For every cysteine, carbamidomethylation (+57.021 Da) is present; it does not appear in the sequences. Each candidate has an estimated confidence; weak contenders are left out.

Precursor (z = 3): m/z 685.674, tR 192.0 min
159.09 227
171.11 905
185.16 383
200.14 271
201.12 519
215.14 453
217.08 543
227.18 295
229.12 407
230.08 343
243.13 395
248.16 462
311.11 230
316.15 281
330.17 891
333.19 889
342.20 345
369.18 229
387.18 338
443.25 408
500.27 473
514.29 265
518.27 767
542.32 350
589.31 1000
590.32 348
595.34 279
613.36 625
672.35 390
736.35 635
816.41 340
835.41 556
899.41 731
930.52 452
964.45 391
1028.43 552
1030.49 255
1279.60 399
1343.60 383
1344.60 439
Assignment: AVTDLLVSDLEYM(+15.99)AGQWK
Reliability: very strong, 99%
Competing matches: none
Mods: oxidation on M13 | Molecular formula: C92H143N21O30S | Calculated monoisotopic mass: 2054.0030 Da | Backbone bonds with an ion: 10 of 17 | Protein's organism: Pseudomonas aeruginosa | Observed mass: 2054.000 Da | Stretches of unproven order: A1-V2, T3-D4, S8-E11, G15-Q16, W17-K18
Fragment annotation:
- 333.19: y2
- 518.27: y4
- 589.31: y5
- 736.35: y6
- 899.41: y7
- 1343.60: y11
- 171.11: b2
- 387.18: b4
- 500.27: b5
- 613.36: b6
- 672.35: y6-CH4SO
- 835.41: y7-CH4SO
- 964.45: y8-CH4SO
- 1279.60: y11-CH4SO
- 369.18: b4-H2O
- 595.34: b6-H2O
- 201.12: int. VT
- 215.14: int. LE-CO
- 217.08: int. TD
- 227.18: int. LL
- 229.12: int. DL
- 243.13: int. LE
- 311.11: int. YM(+15.99)
- 316.15: int. VTD
- 330.17: int. TDL
- 342.20: int. DLL
- 443.25: int. TDLL
- 159.09: imm W
- 1344.60: y11 M+1

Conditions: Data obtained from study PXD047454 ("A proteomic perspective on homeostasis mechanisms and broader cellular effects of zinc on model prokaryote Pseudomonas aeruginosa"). The sample was taken from Pseudomonas aeruginosa PAO1. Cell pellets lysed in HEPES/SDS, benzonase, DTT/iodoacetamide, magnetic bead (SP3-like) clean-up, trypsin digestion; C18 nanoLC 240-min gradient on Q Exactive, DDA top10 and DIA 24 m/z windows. Recorded for this sample: material: cells; medium: M9 minimal medium; time: 16 h (mid-log phase). Proteins were proteolysed with trypsin. What were the spectra measured on? Q Exactive.